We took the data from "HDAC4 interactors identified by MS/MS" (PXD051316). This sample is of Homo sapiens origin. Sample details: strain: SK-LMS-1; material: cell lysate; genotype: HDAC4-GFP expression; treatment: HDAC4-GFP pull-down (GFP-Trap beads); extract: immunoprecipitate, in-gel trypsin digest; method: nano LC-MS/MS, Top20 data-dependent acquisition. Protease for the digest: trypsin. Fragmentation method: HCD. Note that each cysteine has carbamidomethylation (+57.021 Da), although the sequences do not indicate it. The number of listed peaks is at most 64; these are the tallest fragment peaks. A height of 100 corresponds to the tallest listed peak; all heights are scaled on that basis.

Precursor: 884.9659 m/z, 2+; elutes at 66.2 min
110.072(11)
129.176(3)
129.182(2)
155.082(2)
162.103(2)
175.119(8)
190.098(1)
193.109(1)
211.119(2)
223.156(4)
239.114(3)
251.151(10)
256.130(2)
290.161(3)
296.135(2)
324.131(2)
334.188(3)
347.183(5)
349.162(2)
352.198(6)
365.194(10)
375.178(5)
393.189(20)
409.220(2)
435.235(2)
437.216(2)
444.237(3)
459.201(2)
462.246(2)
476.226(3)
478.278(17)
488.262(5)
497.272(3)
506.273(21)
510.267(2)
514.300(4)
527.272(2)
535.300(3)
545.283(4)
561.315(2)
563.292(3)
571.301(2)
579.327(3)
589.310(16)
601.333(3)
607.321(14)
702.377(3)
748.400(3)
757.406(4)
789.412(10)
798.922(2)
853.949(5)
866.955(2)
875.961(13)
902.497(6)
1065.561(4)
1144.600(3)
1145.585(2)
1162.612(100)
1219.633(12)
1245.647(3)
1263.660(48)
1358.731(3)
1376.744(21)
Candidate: PGTHLTPYLSTSPLER, 99%
Modifications: none; Formula: C79H125N21O25; Calculated monoisotopic mass: 1767.9155 Da; Explained intensity: 85%; Bonds covered: 12 of 15; Protein: Histone deacetylase 4 (HDAC4, P56524); Organism: Homo sapiens; Measured neutral mass: 1767.917 Da; Residues the ladder does not order: P1-G2, P13-E15
Peak identities: [(1162.61, "y10"), (1263.66, "y11"), (1376.74, "y12"), (506.27, "b5"), (393.19, "b4"), (478.28, "a5"), (589.31, "b6-H2O"), (607.32, "b6"), (875.96, "prec-H2O²⁺"), (110.07, "immonium H"), (251.15, "int HL"), (365.19, "a4"), (789.41, "y7"), (175.12, "y1"), (902.50, "y8"), (352.20, "int THL"), (488.26, "b5-H2O"), (375.18, "b4-H2O"), (1065.56, "y9"), (223.16, "int HL-CO"), (757.41, "y13²⁺"), (514.30, "y4"), (239.11, "int TH"), (1245.65, "y11-H2O"), (1358.73, "y12-H2O"), (497.27, "y4-NH3"), (579.33, "a6"), (702.38, "y6"), (748.40, "y13-H2O²⁺"), (601.33, "y5"), (334.19, "int THL-H2O"), (1144.60, "y10-H2O"), (1145.59, "y10-NH3"), (155.08, "b2"), (409.22, "int GTHL"), (256.13, "b3"), (211.12, "int TH-CO"), (798.92, "y14-H2O²⁺"), (296.14, "int GTH")]